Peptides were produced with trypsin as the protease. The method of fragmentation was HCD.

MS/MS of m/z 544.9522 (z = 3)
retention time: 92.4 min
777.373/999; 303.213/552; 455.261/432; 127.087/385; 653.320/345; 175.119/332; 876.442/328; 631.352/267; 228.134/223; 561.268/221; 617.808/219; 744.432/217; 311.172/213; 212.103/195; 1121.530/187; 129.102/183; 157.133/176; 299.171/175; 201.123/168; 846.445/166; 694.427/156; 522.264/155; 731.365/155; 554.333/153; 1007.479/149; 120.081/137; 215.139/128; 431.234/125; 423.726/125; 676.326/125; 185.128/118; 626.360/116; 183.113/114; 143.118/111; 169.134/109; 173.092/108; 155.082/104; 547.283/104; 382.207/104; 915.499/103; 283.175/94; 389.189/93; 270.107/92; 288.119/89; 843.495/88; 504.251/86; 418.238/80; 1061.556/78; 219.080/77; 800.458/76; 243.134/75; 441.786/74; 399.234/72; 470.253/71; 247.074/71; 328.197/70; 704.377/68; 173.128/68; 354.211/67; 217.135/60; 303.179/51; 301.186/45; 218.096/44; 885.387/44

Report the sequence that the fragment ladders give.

Precursor m/z 544.9522, charge 3+, neutral mass 1631.835 Da.

In the y series, reading runs from the C-terminus and begins at water plus a proton (19.018):
y1 175.119: +156.101 = R
y2 303.213: +128.094 = K
y3 418.238: +115.025 = D
y4 547.283: +129.045 = E
y5 676.326: +129.043 = E
y6 777.373: +101.047 = T
y7 876.442: +99.069 = V
y8 1007.479: +131.037 = M
y9 1121.530: +114.051 = N
Remainder from the last y ion to MH+: 511.31 = an unresolved gap

Reading from the N-terminal end, the b series starts at a proton (1.007):
b 328.197: +327.190 = an unresolved gap
b 399.234: +71.037 = A
b 626.360: +227.126 = a gap (could be A + R, or L/I + N, or Q + V, in either order)

b 399.234 plus y 1121.530 differs from the neutral mass plus two protons by 113.09 = L/I

So far the sequence reads [gap 327.190]ALNMVTEEDKR, with masses in place of the unread parts. Any L could be I.

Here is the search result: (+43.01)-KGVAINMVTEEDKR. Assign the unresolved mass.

327.190 Da is (+43.01)-KGV, whose residues add up to 327.191.
Whole peptide: calculated 1631.830 Da, measured 1631.835.

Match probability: 99%
Marked peaks:
mz,ion
777.373,y(6)
303.213,y(2)
653.320,y(11)++
175.119,y(1)
876.442,y(7)
228.134,internal IN
561.268,y(9)++
617.808,y(10)++
311.172,b(3)-NH3
212.103,b(2)-NH3
1121.530,y(9)
157.133,internal AI-CO
299.171,internal AIN
201.123,internal VT
731.365,y(13)++
1007.479,y(8)
676.326,y(5)
185.128,internal AI
626.360,b(6)
183.113,internal VT-H2O
547.283,y(4)
382.207,b(4)-NH3
389.189,y(6)++
418.238,y(3)
399.234,b(4)
470.253,b(9)-H2O++
328.197,b(3)
173.128,internal VT-CO